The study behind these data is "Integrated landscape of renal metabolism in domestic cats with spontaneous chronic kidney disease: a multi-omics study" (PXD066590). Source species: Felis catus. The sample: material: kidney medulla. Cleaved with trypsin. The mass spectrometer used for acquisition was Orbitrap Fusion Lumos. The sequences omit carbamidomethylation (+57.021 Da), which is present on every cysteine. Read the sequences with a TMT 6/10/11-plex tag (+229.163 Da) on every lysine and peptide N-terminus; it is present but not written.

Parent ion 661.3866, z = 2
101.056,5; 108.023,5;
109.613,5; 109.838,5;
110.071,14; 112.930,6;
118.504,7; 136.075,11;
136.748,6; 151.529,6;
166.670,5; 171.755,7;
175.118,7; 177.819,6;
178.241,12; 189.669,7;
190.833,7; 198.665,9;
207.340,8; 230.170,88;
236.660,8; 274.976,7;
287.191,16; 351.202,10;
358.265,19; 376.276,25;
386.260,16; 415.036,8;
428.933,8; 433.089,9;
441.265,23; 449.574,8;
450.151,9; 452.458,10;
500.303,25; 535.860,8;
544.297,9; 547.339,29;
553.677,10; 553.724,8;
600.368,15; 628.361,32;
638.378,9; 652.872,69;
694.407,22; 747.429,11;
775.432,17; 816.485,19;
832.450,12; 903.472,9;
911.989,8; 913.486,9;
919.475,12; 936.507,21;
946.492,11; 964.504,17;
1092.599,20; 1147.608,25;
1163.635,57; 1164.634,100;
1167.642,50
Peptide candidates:
* GVNQFGNK [high, 99%]
Formula: C53[13C]8H98N14[15N]2O16 | Explained intensity: 42% | Bond coverage: 7 of 7 | Source protein: Cleavage and polyadenylation specificity factor subunit 5 (NUDT21, A0ABI7W0Y5) | Taxon: Felis catus | Stretches of unproven order: none
What each peak is:
  230.170 whole tag
  287.191 b1
  358.265 a2
  376.276 y1
  386.260 b2
  500.303 b3
  547.339 y3
  600.368 a4
  628.361 b4
  652.872 precursor-NH3++
  694.407 y4
  747.429 a5
  775.432 b5
  832.450 b6
  919.475 y6-NH3
  936.507 y6
  946.492 b7